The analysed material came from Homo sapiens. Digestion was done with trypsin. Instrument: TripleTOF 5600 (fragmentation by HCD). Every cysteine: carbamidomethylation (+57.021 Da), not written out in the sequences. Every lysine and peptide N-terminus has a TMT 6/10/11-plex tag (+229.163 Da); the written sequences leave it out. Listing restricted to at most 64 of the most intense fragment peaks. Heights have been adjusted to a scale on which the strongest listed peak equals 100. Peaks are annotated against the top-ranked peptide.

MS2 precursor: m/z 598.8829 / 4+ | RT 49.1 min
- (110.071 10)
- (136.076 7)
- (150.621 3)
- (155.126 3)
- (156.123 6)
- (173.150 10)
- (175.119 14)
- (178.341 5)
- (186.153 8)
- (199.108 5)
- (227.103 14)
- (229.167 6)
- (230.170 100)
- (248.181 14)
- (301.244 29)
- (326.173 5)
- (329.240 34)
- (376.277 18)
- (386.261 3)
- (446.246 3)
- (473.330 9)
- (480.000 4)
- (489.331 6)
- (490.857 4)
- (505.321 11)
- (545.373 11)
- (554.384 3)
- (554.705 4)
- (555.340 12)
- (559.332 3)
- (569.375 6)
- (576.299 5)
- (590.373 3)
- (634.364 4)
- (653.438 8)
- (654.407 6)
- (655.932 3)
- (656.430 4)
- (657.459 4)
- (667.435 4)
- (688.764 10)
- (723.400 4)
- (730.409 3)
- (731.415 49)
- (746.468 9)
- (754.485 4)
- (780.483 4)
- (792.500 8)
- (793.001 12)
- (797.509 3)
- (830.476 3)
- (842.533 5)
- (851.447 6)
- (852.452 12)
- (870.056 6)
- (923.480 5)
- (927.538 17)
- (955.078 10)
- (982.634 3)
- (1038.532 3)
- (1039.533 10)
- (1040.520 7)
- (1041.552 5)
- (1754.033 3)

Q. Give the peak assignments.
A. 230.170: whole tag, 301.244: a1, 326.173: int. PEV, 329.240: b1, 376.277: y1, 489.331: b7 3+, 505.321: y2, 554.705: b9 3+, 555.340: b3, 634.364: y3, 654.407: b4, 688.764: y12 3+, 731.415: y4, 780.483: int. PEVPK, 870.056: y9 2+, 927.538: y6

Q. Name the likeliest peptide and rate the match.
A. VPEVPKKPVPEEK
Match probability: 99%

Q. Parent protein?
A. Titin (TTN, Q8WZ42), residues 10243 to 10255.